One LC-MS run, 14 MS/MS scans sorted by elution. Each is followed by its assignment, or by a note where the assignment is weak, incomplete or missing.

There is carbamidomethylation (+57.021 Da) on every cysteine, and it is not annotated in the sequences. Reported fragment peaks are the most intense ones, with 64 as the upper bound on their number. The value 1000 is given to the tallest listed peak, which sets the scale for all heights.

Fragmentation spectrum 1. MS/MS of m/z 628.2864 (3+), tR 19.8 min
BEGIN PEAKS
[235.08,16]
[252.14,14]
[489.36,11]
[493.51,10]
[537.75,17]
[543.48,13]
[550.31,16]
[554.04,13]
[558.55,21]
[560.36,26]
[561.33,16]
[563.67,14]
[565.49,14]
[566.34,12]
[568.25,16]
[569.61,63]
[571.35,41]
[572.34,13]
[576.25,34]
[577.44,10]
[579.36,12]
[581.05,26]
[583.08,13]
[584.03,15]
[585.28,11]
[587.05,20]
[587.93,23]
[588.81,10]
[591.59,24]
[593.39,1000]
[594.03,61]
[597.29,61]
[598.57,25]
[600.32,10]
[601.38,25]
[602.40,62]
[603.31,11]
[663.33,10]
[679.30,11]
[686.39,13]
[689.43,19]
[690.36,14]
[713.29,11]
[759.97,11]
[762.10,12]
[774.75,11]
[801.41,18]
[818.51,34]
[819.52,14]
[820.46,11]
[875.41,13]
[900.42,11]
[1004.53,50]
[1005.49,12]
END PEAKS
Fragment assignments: no ion series assigned
Best candidate: unidentified
Measured neutral mass: 1881.837 Da

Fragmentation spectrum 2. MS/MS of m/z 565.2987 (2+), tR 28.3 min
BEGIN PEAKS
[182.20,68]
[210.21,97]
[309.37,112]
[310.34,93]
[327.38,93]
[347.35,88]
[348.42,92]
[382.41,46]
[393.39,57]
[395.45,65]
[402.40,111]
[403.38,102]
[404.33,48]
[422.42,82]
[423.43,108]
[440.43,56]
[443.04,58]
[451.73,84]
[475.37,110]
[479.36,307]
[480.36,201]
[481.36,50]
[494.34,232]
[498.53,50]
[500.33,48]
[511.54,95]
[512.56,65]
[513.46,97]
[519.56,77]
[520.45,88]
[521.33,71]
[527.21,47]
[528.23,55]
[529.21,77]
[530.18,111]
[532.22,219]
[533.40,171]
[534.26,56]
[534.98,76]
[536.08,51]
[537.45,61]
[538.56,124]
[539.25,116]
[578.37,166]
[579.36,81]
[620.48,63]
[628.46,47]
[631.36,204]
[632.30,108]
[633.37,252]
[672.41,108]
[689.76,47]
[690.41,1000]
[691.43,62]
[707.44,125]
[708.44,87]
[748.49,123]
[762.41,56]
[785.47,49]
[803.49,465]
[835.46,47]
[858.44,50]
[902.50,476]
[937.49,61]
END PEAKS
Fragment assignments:
y3	347.35
y4	475.37
y6	633.37
y7	690.41
y8	803.49
y8++	402.40
y9	902.50
y9++	451.73
b3	327.38
b4	440.43
y5-H2O	528.23
y7-H2O	672.41
y8-H2O	785.47
b2-H2O	210.21
b4-H2O	422.42
b4-NH3	423.43
b5-H2O	479.36
b10-H2O	937.49
y7 isotope	691.43
Best candidate: QVVLGSAQGDR [probable]
Protein: Multidrug efflux RND membrane fusion protein (PP_3455, Q88HA5); Measured neutral mass: 1128.583 Da; Order taken from the database: Q1-V2, S6-A7, G9-R11

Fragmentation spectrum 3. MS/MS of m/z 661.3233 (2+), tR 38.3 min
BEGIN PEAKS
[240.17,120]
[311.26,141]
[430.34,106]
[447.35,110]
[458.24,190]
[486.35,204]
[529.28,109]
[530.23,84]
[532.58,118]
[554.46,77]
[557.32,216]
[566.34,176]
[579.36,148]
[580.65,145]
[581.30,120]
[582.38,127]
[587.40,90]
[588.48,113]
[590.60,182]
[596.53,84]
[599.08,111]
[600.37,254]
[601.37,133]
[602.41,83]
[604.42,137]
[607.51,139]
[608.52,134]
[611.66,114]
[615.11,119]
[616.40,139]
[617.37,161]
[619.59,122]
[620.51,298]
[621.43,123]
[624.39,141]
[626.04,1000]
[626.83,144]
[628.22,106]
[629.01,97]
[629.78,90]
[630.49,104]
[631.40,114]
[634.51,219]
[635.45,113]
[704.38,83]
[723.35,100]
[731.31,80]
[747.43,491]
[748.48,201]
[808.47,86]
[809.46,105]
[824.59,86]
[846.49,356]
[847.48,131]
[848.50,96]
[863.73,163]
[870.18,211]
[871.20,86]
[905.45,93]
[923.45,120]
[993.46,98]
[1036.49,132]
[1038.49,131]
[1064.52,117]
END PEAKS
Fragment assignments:
y4	486.35
y5	600.37
y6	747.43
y7	846.49
y8	993.46
y9	1064.52
b2-H2O	240.17
b3-H2O	311.26
b4-H2O	458.24
b5-H2O	557.32
b6-H2O	704.38
y5 isotope	601.37
y6 isotope	748.48
y7 isotope	847.48
Best candidate: EQAFVM[+15.9949]NPEIK [secure]
Protein: Elongation factor Ts (tsf, Q88MH9); Measured neutral mass: 1320.632 Da; Order taken from the database: E1-Q2, P8-K11

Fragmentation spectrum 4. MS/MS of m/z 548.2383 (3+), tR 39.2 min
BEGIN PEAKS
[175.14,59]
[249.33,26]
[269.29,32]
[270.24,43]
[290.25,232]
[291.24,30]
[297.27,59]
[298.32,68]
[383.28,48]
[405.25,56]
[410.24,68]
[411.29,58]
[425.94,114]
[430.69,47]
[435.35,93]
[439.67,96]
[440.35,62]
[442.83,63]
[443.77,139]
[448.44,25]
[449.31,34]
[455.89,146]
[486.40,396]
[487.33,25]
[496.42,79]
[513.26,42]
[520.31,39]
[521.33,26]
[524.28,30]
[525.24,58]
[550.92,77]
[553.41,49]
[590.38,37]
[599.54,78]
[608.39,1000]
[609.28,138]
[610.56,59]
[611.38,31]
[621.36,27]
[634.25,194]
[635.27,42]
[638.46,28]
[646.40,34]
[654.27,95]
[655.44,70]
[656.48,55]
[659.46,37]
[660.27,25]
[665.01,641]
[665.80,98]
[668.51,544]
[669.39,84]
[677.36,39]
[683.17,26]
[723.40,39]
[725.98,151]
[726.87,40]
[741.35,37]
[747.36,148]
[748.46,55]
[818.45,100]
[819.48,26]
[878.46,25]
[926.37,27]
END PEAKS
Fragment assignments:
y1	175.14
y2	290.25
y3	405.25
y4	520.31
y5	634.25
y6	747.36
y7++	442.83
y8++	486.40
y9++	550.92
y10++	608.39
y11++	665.01
y11+++	443.77
b11++	677.36
b3-H2O	410.24
b4-H2O	525.24
b5-H2O	654.27
b7-H2O++	439.67
b11-H2O++	668.51
b12-H2O++	725.98
y5 isotope	635.27
y6 isotope	748.46
Best candidate: QWIDESHLNDDDR [secure]
Protein: Poly(3-hydroxyalkanoate) polymerase 2 (phaC-II, Q88D23); Measured neutral mass: 1641.693 Da; Order taken from the database: Q1-W2

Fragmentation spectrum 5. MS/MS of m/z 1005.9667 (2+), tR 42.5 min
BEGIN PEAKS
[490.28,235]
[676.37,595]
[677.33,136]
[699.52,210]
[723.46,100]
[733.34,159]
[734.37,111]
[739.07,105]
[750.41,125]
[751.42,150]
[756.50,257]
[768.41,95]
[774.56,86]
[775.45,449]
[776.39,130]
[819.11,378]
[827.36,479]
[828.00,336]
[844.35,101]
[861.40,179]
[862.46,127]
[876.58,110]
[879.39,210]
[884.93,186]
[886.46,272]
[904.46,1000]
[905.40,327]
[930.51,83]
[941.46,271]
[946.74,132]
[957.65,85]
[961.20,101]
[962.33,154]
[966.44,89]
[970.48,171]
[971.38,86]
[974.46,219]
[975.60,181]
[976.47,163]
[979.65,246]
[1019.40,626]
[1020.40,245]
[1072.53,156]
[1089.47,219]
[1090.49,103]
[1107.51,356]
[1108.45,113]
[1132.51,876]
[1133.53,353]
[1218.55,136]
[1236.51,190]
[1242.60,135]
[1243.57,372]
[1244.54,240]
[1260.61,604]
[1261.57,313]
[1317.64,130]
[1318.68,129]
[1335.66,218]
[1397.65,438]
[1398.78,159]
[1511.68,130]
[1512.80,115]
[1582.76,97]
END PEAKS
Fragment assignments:
y4	490.28
y6	676.37
y7	775.45
y8	904.46
y9	1019.40
y10	1132.51
y11	1260.61
y12	1397.65
y12++	699.52
y13	1511.68
y13++	756.50
y14	1582.76
y15++	827.36
y16++	884.93
y17++	941.46
b7	751.42
b8	879.39
b10	1107.51
b11	1236.51
b12	1335.66
y8-H2O	886.46
y11-H2O	1242.60
y11-NH3	1243.57
b7-H2O	733.34
b8-H2O	861.40
b9-H2O	974.46
b10-H2O	1089.47
b11-H2O	1218.55
b12-H2O	1317.64
y6 isotope	677.33
y7 isotope	776.39
y8 isotope	905.40
y9 isotope	1020.40
b10 isotope	1108.45
y10 isotope	1133.53
y11-NH3 isotope	1244.54
y11 isotope	1261.57
b12-H2O isotope	1318.68
y12 isotope	1398.78
y13 isotope	1512.80
Best candidate: ELDAANHQLDEVGEEVSR [secure]
Protein: Poly granule-associated protein (PP_5008, Q88D20); Measured neutral mass: 2009.919 Da; Order taken from the database: G13-E14, E15-R18

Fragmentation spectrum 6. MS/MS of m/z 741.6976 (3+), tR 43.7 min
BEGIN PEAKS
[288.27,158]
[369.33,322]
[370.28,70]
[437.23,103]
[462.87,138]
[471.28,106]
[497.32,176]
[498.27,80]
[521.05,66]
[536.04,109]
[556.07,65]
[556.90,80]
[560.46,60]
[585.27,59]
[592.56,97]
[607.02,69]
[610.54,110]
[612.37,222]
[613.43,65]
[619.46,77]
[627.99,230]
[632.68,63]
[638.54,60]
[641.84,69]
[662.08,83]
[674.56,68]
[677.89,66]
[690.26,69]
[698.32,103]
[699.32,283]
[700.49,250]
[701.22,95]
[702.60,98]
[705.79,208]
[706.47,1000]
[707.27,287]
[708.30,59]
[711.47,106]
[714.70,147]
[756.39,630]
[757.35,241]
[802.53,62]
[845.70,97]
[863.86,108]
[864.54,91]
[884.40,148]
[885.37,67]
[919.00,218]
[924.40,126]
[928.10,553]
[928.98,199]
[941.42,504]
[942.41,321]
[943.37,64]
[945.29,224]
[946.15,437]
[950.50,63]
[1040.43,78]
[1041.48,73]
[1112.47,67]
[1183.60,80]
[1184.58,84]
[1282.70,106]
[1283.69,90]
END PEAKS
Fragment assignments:
y3	369.33
y4	497.32
y5	612.37
y6	699.32
y7	756.39
y8	884.40
y9	941.42
y9++	471.28
y10	1040.43
y10++	521.05
y13++	711.47
b8	802.53
b10	1112.47
b11	1183.60
b11++	592.56
b12	1282.70
b12++	641.84
b17++	863.86
b18++	928.10
y9-NH3	924.40
y13-H2O++	702.60
b18-H2O++	919.00
y3 isotope	370.28
y4 isotope	498.27
y5 isotope	613.43
y7 isotope	757.35
y8 isotope	885.37
y9 isotope	942.41
b12 isotope	1283.69
Best candidate: IKDLGM[+15.9949]GAFYAVGQGSDQPPR [secure]
Protein: Probable cytosol aminopeptidase (pepA, Q88P73); Measured neutral mass: 2222.071 Da; Order taken from the database: I1-A8, F9-Y10, P19-R21

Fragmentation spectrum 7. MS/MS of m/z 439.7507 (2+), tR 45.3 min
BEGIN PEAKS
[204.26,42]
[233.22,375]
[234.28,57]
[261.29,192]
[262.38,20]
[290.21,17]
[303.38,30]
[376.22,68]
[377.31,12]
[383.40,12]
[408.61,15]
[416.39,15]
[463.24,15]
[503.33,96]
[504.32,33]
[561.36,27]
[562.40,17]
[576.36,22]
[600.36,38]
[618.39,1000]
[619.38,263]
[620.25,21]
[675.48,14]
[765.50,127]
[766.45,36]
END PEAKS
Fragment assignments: no ion series assigned
Best candidate: unassigned
Measured neutral mass: 877.487 Da

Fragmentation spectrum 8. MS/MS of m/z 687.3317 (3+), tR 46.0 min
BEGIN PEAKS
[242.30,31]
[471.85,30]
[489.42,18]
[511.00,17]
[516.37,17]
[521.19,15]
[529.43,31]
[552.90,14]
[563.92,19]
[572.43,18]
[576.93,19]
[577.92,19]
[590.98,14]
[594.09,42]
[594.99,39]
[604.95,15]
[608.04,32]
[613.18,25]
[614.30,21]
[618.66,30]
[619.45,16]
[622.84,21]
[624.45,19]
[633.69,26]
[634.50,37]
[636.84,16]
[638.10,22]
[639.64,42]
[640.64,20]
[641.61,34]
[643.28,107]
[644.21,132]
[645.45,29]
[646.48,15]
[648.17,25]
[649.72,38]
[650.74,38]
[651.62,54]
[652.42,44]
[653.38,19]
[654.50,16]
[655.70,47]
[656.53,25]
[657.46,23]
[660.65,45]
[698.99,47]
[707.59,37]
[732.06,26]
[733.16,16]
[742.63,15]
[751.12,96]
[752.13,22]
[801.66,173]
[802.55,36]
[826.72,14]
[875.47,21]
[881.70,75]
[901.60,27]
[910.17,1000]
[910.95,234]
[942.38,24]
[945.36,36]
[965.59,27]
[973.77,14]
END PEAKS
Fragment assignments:
y8	942.38
y9++	529.43
y11++	643.28
y12++	707.59
y13++	751.12
y14++	801.66
y16++	910.17
b2	242.30
Best candidate: LQGCTSQVEDWTRPLGGR [secure]
Protein: 3-oxoacyl-(Acyl-carrier-protein) reductase (PP_0581, Q88QB3); Measured neutral mass: 2058.973 Da; Order taken from the database: L1-Q2, G3-C4, V8-E9, W11-R18

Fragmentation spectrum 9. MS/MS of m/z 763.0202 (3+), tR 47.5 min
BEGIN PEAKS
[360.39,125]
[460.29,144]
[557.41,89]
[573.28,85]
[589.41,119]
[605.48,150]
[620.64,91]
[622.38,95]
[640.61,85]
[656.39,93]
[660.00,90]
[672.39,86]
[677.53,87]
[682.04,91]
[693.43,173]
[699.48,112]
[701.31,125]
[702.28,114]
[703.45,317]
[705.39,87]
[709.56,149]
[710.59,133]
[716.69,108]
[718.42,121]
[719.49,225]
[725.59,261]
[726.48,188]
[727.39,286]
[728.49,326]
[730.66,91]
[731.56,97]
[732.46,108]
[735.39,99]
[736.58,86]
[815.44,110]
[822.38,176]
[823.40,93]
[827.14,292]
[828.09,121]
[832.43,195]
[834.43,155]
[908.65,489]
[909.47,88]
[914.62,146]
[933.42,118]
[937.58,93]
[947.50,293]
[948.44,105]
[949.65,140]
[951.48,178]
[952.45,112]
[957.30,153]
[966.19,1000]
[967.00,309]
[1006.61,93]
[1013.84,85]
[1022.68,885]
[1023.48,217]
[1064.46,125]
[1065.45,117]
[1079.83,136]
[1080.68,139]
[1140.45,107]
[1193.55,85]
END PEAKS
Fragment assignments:
y4	460.29
y5	589.41
y6	703.45
y7	832.43
y8	947.50
y14++	822.38
b6	701.31
b9	1140.45
b12++	728.49
b15++	914.62
y7-NH3	815.44
y8 isotope	948.44
Best candidate: IYTHEGEFYSLDENEALTR [secure]
Protein: DUF2334 domain-containing protein (PP_1369, Q88N47); Measured neutral mass: 2286.039 Da; Order taken from the database: I1-E5, E7-Y9, S10-L11, A16-R19

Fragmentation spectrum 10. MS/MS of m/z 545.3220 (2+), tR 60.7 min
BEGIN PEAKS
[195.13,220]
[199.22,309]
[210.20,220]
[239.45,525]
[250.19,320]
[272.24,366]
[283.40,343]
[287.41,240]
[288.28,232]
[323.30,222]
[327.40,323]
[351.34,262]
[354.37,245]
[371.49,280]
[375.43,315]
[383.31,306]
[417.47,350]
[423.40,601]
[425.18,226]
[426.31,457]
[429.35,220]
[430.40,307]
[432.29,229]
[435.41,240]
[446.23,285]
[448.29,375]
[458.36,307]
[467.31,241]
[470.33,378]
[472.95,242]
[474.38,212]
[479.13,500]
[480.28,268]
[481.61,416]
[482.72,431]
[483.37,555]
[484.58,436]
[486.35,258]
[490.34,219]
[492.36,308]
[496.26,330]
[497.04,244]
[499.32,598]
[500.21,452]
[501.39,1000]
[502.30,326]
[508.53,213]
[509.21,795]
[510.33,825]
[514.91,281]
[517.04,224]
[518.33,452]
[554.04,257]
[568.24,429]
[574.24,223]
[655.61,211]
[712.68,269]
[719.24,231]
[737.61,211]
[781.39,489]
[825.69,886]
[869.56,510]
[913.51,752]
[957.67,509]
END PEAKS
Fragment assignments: no ion series assigned
Best candidate: no confident match
Measured neutral mass: 1088.629 Da

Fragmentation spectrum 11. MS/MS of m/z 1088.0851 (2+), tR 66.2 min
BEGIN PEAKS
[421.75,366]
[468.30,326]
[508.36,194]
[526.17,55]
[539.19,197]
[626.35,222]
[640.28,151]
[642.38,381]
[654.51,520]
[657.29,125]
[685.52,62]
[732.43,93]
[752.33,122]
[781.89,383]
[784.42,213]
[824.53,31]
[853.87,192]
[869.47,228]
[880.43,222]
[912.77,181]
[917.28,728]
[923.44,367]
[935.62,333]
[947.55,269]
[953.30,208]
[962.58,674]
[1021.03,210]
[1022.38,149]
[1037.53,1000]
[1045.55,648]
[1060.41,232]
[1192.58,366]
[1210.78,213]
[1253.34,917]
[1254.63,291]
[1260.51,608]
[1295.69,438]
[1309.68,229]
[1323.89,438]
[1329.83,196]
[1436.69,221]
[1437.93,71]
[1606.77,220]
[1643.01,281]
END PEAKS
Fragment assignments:
y7	880.43
y9	1022.38
y12	1323.89
y13	1436.69
y15	1606.77
b6	640.28
b9	923.44
b13	1295.69
b16-NH3	1643.01
a8	824.53
Best candidate: VIDQLAVIADDAAVQHLLDR [probable]
Protein: Glycosyl transferase, WecB/TagA/CpsF family (PP_3141, Q88I60); Measured neutral mass: 2174.156 Da; Order taken from the database: V1-L5, V14-R20

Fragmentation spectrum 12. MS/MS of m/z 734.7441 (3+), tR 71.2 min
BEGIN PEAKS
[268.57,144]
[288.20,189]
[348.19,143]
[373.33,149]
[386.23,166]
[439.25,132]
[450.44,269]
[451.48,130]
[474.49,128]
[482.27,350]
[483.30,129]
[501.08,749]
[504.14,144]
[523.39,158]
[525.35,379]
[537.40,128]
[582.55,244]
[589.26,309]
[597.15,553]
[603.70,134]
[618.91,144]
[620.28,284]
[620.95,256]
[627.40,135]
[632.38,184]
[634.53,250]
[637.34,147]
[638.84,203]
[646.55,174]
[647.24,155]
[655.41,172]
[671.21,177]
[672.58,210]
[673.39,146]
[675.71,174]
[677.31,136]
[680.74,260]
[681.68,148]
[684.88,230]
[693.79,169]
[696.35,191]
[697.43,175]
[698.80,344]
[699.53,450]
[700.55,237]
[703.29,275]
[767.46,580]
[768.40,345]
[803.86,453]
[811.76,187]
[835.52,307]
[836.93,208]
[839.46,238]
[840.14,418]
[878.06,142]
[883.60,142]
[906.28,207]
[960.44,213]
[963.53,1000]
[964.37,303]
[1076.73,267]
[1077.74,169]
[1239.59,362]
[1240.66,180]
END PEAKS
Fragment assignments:
y4	450.44
y5	597.15
y6	696.35
y7	767.46
y9	963.53
y9++	482.27
y15++	839.46
y17++	960.44
b5	525.35
b8	835.52
b10	1076.73
b11	1239.59
b11++	620.28
b15++	803.86
y7 isotope	768.40
y9 isotope	964.37
b10 isotope	1077.74
b11 isotope	1240.66
Best candidate: IAVQLPNVLQYPVAVFGAM[+15.9949]R [probable]
Protein: Long-chain-fatty-acid--CoA ligase (fadD-I, Q88EB7); Measured neutral mass: 2201.210 Da; Order taken from the database: I1-V3, Q4-L5, P6-V8, L9-Q10, P12-V13, G17-R20

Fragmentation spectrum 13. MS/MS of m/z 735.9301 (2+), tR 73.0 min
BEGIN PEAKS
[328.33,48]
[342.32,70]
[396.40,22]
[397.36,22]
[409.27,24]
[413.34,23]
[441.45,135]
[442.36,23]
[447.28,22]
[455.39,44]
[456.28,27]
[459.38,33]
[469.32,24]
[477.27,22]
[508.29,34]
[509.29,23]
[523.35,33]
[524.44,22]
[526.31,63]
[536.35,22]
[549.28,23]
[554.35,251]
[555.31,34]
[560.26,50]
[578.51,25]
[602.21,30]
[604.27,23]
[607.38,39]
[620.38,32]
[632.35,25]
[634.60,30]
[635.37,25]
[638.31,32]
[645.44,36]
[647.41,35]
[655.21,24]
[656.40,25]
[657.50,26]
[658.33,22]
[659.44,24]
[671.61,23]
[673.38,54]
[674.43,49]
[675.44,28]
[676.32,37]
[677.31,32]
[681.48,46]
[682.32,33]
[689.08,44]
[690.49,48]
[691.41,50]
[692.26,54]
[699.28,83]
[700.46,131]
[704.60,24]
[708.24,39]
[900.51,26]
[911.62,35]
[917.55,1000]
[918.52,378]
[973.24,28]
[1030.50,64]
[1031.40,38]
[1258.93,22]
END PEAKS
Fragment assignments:
y5	560.26
y6	673.38
y8	917.55
y9	1030.50
b4	441.45
b5	554.35
b8	911.62
y6-NH3	656.40
y8-NH3	900.51
b5-H2O	536.35
a4	413.34
a5	526.31
b4 isotope	442.36
b5 isotope	555.31
y8 isotope	918.52
y9 isotope	1031.40
Best candidate: VLDLLPFIGNLEK [secure]
Protein: O-antigen ligase-related domain-containing protein (PP_3131, Q88I70); Measured neutral mass: 1469.846 Da; Order taken from the database: V1-L4, P6-F7, G9-K13

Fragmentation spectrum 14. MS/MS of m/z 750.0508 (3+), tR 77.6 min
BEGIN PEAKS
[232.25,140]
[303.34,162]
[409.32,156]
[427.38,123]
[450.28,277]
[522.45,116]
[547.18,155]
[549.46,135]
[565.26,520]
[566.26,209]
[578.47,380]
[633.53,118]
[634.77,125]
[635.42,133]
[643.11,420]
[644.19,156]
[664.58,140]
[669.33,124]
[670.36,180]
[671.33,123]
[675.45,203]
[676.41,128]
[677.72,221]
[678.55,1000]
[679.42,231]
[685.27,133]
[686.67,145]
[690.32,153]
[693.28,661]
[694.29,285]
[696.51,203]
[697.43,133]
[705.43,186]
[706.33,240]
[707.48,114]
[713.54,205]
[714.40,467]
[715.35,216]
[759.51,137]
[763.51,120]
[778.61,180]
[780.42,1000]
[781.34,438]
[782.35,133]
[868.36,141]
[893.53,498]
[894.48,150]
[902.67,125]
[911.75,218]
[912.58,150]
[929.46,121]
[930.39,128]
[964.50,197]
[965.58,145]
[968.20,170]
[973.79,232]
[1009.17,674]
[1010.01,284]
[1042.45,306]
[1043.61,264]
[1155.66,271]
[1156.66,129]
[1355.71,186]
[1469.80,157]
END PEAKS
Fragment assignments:
y2	232.25
y3	303.34
y4	450.28
y5	565.26
y6	693.28
y7	780.42
y8	893.53
y9	964.50
y16++	868.36
y17++	911.75
y18++	968.20
b4	427.38
b9	929.46
b10	1042.45
b11	1155.66
b11++	578.47
b12++	643.11
b13	1355.71
b13++	678.55
b15++	778.61
b18++	973.79
b19++	1009.17
y17-H2O++	902.67
b4-H2O	409.32
y5 isotope	566.26
y6 isotope	694.29
y7 isotope	781.34
y8 isotope	894.48
y9 isotope	965.58
b11 isotope	1156.66
Best candidate: EALLSSQAELIEAISQDFAGR [secure]
Protein: Aldehyde dehydrogenase (calB, Q88CR0); Measured neutral mass: 2247.131 Da; Order taken from the database: E1-L3, S6-E9, G20-R21

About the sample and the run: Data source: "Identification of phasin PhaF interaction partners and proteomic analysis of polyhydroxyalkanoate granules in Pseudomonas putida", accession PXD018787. Organism: Pseudomonas putida KT2440. The study identifies proteins interacting with the PHA granule phasin PhaF in Pseudomonas putida KT2440 by His6-PhaF pull-down compared with no-bait controls on Ni-Sepharose. Separately, the PHA granule-associated proteome was determined using granules isolated by glycerol or sucrose gradient methods from cells grown under nitrogen-limited, PHA-accumulating conditions. Pull-down eluates or isolated PHA granules run briefly on SDS-PAGE, two gel slices trypsin-digested; nanoLC on Acclaim PepMap C18 (110 min gradient), LTQ-Orbitrap Velos positive mode, top-15 CID. Recorded for this sample: strain: KT2440; material: PHA granules; medium: M63 nitrogen-limited minimal medium with 15 mM sodium octanoate; time: 24 hours; extract: sucrose gradient granule isolation. Cleaved with trypsin. Data were collected with CID fragmentation on LTQ Orbitrap Velos. MS2 resolution: low (0.5 m/z tolerance).